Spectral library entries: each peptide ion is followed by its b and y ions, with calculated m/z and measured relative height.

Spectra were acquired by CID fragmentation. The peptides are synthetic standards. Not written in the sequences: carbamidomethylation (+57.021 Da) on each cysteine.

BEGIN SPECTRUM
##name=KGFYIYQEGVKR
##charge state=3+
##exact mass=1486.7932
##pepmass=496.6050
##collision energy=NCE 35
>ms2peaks
175.119: 2 y1
230.156: 7 y4^2
294.677: 2 y5^2
303.214: 4 y2
333.192: 1 b3
358.706: 2 y6^2
402.282: 3 y3
440.238: 12 y7^2
450.734: 2 b7^2
459.304: 19 y4
515.256: 1 b8^2
543.766: 2 b9^2
578.311: 20 y9^2
588.346: 21 y5
593.301: 3 b10^2
609.340: 16 b5
651.846: 12 y10^2
680.356: 100 y11^2
716.405: 11 y6
772.403: 5 b6
879.468: 5 y7
900.461: 2 b7
1029.504: 1 b8
END SPECTRUM

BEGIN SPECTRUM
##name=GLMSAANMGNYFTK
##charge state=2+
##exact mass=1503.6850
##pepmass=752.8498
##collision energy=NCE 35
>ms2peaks
248.160: 7 y2
302.153: 3 b3
389.185: 3 b4
395.229: 30 y3
460.222: 10 b5
523.242: 2 y9^2
531.260: 16 b6
558.292: 20 y4
558.761: 7 y10^2
602.277: 6 y11^2
645.302: 10 b7
667.797: 46 y12^2
672.335: 16 y5
724.339: 6 y13^2
729.357: 100 y6
776.343: 22 b8
833.364: 3 b9
860.397: 44 y7
947.407: 8 b10
974.440: 70 y8
1045.477: 66 y9
1110.471: 24 b11
1116.514: 21 y10
1203.546: 23 y11
1257.539: 15 b12
1334.587: 4 y12
1358.587: 9 b13
END SPECTRUM

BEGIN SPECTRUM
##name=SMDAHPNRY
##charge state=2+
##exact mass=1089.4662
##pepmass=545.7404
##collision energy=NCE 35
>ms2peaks
182.081: 4 y1
219.080: 13 b2
271.605: 3 b5^2
275.143: 2 y4^2
334.107: 50 b3
338.182: 13 y2
343.672: 47 y5^2
377.153: 8 b7^2
379.191: 62 y6^2
405.144: 21 b4
436.704: 100 y7^2
452.225: 16 y3
455.203: 65 b8^2
502.224: 14 y8^2
549.278: 55 y4
639.255: 8 b6
686.337: 93 y5
753.298: 5 b7
757.374: 28 y6
872.401: 39 y7
END SPECTRUM

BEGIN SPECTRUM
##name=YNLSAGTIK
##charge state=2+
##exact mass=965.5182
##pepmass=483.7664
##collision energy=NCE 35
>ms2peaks
147.113: 4 y1
260.197: 2 y2
278.114: 68 b2
345.213: 3 y7^2
361.245: 2 y3
391.198: 27 b3
418.266: 10 y4
489.303: 21 y5
549.267: 2 b5
576.335: 65 y6
689.419: 100 y7
803.462: 12 y8
820.420: 1 b8
END SPECTRUM

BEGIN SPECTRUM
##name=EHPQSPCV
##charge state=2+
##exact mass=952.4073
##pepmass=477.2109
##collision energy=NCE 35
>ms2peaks
267.109: 8 b2
278.117: 8 y2
338.656: 9 b6^2
364.162: 3 b3
375.170: 66 y3
418.671: 100 b7^2
462.202: 16 y4
492.220: 12 b4
579.252: 52 b5
676.305: 5 b6
687.313: 13 y6
836.336: 40 b7
END SPECTRUM

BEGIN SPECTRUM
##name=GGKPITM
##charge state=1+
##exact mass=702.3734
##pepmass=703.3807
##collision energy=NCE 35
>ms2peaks
243.145: 3 b3
251.106: 12 y2
340.198: 3 b4
453.282: 41 b5
461.243: 100 y4
554.330: 56 b6
589.338: 13 y5
END SPECTRUM

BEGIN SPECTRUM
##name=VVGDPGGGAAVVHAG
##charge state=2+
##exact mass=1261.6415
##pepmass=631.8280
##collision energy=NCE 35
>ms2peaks
199.144: 7 b2
256.166: 2 b3
284.135: 5 y3
341.188: 2 y8^2
371.193: 30 b4
383.204: 5 y4
398.209: 1 y10^2
446.735: 43 y11^2
468.245: 3 b5
482.272: 11 y5
504.249: 4 y12^2
525.267: 3 b6
532.760: 14 y13^2
553.309: 9 y6
558.793: 14 b13^2
582.288: 9 b7
594.312: 39 b14^2
624.346: 1 y7
681.368: 4 y8
710.347: 5 b9
738.389: 5 y9
781.384: 9 b10
795.411: 6 y10
880.452: 6 b11
892.464: 100 y11
979.521: 4 b12
1007.490: 3 y12
1064.512: 22 y13
END SPECTRUM

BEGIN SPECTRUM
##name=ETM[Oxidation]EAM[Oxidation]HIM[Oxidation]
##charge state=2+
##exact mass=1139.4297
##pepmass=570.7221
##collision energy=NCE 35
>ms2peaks
166.053: 28 y1
231.098: 4 b2
279.137: 16 y2
282.119: 4 y4^2
382.159: 4 y6^2
416.196: 100 y3
455.677: 86 y7^2
488.199: 43 b8^2
506.201: 48 y8^2
507.176: 5 b4
563.232: 96 y4
634.269: 95 y5
725.248: 8 b6
763.311: 62 y6
910.347: 3 y7
975.391: 8 b8
1011.394: 5 y8
END SPECTRUM

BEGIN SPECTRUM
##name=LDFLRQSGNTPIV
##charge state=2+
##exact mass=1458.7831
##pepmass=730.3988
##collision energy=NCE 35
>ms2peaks
231.170: 1 y2
328.223: 30 y3
376.187: 4 b3
429.271: 11 y4
430.735: 3 b7^2
459.246: 1 b8^2
489.271: 2 b4
542.809: 4 y10^2
543.314: 2 y5
566.791: 10 b10^2
600.335: 7 y6
615.317: 23 b11^2
616.343: 15 y11^2
645.372: 9 b5
671.859: 100 b12^2
673.857: 5 y12^2
687.367: 7 y7
773.430: 9 b6
815.426: 4 y8
860.462: 13 b7
917.484: 6 b8
971.527: 8 y9
1031.527: 26 b9
1084.611: 1 y10
1132.575: 84 b10
END SPECTRUM

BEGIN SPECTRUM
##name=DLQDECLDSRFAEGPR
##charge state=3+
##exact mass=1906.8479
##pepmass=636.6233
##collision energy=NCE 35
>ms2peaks
229.118: 6 b2
329.193: 5 y3
357.177: 4 b3
416.725: 2 y7^2
458.236: 8 y4
460.241: 10 y8^2
472.204: 3 b4
517.754: 12 y9^2
529.273: 5 y5
574.296: 5 y10^2
601.246: 5 b5
616.764: 8 b10^2
654.312: 21 y11^2
676.341: 5 y6
690.298: 3 b11^2
718.833: 20 y12^2
725.817: 9 b12^2
761.277: 2 b6
776.346: 100 y13^2
790.338: 5 b13^2
832.442: 12 y7
840.376: 98 y14^2
874.361: 2 b7
989.388: 2 b8
END SPECTRUM

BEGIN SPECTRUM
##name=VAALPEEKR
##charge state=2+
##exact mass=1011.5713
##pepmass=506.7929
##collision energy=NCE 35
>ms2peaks
171.113: 9 b2
175.119: 4 y1
242.150: 25 b3
303.214: 11 y2
329.680: 14 y5^2
355.234: 7 b4
386.222: 8 y6^2
419.737: 2 b8^2
421.740: 60 y7^2
432.257: 4 y3
452.287: 1 b5
457.259: 13 y8^2
561.299: 3 y4
581.329: 2 b6
658.352: 100 y5
710.372: 6 b7
771.436: 8 y6
838.467: 2 b8
842.473: 13 y7
913.510: 2 y8
END SPECTRUM

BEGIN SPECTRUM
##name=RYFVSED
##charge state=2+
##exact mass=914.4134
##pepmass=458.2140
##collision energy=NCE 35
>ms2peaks
134.045: 10 y1
263.087: 16 y2
320.172: 2 b2
327.174: 6 b5^2
350.119: 40 y3
391.695: 17 b6^2
449.188: 100 y4
467.240: 8 b3
566.309: 65 b4
596.256: 2 y5
653.341: 36 b5
782.383: 87 b6
END SPECTRUM